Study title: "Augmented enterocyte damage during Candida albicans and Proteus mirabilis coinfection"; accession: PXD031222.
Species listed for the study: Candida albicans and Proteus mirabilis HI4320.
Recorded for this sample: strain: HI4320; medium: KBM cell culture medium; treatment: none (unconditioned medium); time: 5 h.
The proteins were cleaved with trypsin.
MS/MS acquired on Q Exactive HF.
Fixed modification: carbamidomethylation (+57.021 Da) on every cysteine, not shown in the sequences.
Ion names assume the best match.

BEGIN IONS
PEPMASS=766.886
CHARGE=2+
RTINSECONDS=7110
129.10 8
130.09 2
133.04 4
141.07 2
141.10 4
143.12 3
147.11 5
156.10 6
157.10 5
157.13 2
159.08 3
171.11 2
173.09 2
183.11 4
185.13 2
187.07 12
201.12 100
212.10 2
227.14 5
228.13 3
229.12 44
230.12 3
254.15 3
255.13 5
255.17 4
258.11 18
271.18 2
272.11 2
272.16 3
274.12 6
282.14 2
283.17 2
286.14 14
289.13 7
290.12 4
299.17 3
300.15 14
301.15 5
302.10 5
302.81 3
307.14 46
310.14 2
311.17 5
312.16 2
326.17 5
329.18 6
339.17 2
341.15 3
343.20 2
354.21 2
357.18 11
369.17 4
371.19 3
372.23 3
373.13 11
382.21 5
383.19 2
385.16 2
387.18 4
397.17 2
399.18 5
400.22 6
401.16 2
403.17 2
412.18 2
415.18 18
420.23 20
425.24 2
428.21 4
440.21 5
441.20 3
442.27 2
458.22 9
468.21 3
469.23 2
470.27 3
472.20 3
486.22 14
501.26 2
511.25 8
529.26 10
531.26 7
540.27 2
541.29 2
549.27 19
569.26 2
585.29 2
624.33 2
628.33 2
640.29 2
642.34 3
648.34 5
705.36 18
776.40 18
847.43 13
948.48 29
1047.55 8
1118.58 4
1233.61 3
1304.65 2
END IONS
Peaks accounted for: 129.10 = y_1-H2O+; 130.09 = y_1-NH3+; 133.04 = Imm-C(cam); 143.12 = internal-AV-CO; 147.11 = y_1+; 157.10 = internal-GV; 157.13 = internal-IA-CO; 159.08 = internal-AD-CO; 171.11 = internal-AV; 173.09 = internal-TA; 185.13 = internal-IA; 187.07 = internal-AD; 201.12 = a_2+; 228.13 = internal-AGV; 229.12 = b_2+; 258.11 = internal-ADA; 272.16 = a_3+; 274.12 = internal-IC; 282.14 = b_3-H2O+; 286.14 = internal-DAV; 289.13 = y_2-H2O+; 290.12 = y_2-NH3+; 299.17 = internal-AAGV; 300.15 = b_3+; 301.15 = internal-TAAG; 307.14 = y_2+; 343.20 = internal-AVTA; 357.18 = internal-ADAV; 387.18 = a_4+; 397.17 = b_4-H2O+; 403.17 = internal-EIC; 415.18 = b_4+; 420.23 = y_3+; 458.22 = a_5+; 468.21 = b_5-H2O+; 486.22 = b_5+; 531.26 = y_4-H2O+; 549.27 = y_4+; 585.29 = b_6+; 648.34 = y_5+; 705.36 = y_6+; 776.40 = y_7+; 847.43 = y_8+; 948.48 = y_9+; 1047.55 = y_10+; 1118.58 = y_11+; 1233.61 = y_12+; 1304.65 = y_13+
Top hit: DIADAVTAAGVEICK (0.99)
Modified residues: only the fixed ones
Matched intensity: 74%
Backbone bonds with an ion: 13 of 14
Taxon: Proteus mirabilis
Neutral mass: 1531.757 Da